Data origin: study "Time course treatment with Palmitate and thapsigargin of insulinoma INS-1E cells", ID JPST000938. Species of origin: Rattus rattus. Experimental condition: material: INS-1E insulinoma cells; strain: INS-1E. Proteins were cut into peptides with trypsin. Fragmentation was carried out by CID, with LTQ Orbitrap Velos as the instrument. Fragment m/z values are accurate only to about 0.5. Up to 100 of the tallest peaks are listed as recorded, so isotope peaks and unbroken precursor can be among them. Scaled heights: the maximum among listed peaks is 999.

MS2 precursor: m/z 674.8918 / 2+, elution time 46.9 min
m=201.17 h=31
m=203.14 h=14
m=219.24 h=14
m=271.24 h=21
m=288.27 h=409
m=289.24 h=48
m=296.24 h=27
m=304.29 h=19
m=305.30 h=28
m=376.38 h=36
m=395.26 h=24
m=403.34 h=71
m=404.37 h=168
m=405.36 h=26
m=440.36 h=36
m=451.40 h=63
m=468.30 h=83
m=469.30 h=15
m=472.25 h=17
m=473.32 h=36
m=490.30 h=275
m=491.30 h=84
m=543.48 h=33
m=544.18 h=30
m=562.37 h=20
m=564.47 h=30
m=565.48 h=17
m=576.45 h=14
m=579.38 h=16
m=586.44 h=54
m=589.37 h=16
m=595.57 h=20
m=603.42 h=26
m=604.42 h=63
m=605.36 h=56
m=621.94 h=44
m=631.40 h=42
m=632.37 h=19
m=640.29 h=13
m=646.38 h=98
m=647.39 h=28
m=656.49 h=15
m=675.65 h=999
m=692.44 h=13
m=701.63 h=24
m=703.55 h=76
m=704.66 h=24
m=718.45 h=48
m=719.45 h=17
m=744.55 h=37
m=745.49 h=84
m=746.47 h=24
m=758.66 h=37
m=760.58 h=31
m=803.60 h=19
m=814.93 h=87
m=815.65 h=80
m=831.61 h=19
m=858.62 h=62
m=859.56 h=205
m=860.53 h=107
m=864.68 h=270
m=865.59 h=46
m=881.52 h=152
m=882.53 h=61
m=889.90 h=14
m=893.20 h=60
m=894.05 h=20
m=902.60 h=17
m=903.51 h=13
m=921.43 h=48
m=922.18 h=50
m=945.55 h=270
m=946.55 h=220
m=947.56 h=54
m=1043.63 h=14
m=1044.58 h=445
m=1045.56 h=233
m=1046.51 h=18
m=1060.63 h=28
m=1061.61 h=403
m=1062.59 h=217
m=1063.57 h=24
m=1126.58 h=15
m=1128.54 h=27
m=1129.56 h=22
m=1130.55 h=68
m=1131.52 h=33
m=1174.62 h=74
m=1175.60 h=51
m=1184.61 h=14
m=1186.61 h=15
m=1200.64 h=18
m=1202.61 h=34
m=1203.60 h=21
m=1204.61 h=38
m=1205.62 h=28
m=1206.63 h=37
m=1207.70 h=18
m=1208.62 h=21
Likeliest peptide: (itraq8)-VSLVGADDLR (prob. 99%)
Calculated monoisotopic mass: 1347.7665 Da | Matched intensity: 32% | Observed mass: 1347.769 Da | Residues the ladder does not order: none
Peak labels:
  271.24 y2-NH3
  288.27 y2
  376.38 a1
  403.34 y3
  404.37 b1
  405.36 b1 M+1
  576.45 a3
  586.44 b3-H2O
  589.37 y5
  604.42 b3
  646.38 y6
  647.39 y6 M+1
  703.55 b4
  704.66 b4 M+1
  745.49 y7
  746.47 y7 M+1
  760.58 b5
  803.60 a6
  831.61 b6
  858.62 y8
  945.55 y9
  1043.63 b8-H2O
  1061.61 b8
  1062.59 b8 M+1
  1174.62 b9
  1175.60 b9 M+1